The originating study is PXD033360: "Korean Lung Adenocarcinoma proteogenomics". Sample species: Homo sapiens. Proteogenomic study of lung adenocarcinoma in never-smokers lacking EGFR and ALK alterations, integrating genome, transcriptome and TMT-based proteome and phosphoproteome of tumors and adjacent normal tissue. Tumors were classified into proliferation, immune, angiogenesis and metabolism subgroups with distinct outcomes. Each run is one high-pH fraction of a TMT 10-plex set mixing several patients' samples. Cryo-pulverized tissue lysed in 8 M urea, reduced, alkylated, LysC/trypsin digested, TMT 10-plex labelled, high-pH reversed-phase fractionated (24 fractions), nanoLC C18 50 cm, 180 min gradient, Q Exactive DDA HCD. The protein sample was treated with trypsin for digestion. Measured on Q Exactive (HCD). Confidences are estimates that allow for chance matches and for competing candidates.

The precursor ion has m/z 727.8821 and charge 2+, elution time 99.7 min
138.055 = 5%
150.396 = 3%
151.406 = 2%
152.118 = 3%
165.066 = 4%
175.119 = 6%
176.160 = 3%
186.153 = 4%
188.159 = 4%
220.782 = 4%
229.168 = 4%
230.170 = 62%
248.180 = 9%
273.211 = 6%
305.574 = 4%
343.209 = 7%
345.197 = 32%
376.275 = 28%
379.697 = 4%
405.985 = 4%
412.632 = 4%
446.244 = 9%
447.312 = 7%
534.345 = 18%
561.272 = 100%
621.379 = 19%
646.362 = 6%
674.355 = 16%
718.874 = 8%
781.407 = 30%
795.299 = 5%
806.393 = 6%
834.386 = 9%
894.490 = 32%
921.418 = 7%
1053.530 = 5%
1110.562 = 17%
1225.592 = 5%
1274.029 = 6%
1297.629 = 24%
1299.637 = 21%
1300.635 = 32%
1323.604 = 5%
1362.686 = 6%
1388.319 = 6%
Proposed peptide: (+229.16)-DTDIC(+57.02)SSAK(+229.16)
Certainty: firm, 99%
Alternative assignments: n/a
PTMs: a TMT 6/10/11-plex tag on the N-terminus, carbamidomethylation on C5 and a TMT 6/10/11-plex tag on K9 | Theoretical neutral mass: 1453.7488 Da | Intensity explained: 67% | Backbone bonds with an ion: 8 of 8 | Species: Homo sapiens | Measured neutral mass: 1453.750 Da
Fragment annotation:
y1 376.275
y2 447.312
y3 534.345
y4 621.379
y5 781.407
y6 894.490
y8 1110.562
b1 345.197
b2 446.244
b3 561.272
b4 674.355
b5 834.386
b6 921.418
a4 646.362
a5 806.393
parent-H2O^2 718.874
tag ion 230.170